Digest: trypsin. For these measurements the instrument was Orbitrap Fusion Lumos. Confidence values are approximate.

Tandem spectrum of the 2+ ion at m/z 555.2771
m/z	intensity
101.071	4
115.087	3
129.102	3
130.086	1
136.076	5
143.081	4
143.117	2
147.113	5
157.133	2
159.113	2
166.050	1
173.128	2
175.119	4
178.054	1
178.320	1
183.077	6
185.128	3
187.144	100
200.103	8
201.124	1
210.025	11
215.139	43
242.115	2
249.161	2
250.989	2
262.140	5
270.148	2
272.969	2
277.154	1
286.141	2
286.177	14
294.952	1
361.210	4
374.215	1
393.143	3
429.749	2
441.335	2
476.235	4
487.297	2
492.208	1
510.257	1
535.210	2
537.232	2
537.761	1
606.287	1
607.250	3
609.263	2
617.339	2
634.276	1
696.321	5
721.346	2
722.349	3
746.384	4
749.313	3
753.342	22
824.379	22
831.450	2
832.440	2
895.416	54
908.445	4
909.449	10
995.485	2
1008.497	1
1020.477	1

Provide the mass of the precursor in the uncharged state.
The expression (m/z − 1.00728) × 2 evaluates to 1108.540 Da.

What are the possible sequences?
TLAAGGYDVDK [99%]

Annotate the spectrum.
115.087	AA-CO internal
129.102	y1-H2O
130.086	y1-NH3
136.076	imm(Y)
143.081	AA internal
147.113	y1
157.133	LA-CO internal
185.128	LA internal
187.144	a2
215.139	b2
262.140	y2
286.177	b3
361.210	y3
393.143	GGYD internal
476.235	y4
696.321	y6
753.342	y7
824.379	y8
895.416	y9
1008.497	y10
Looks chimeric with: AQYEEIAQR, 2+, precursor 554.27. Ions: y1 175.119, b2 200.103, y3 374.215, y4 487.297, b4 492.208, y7 908.445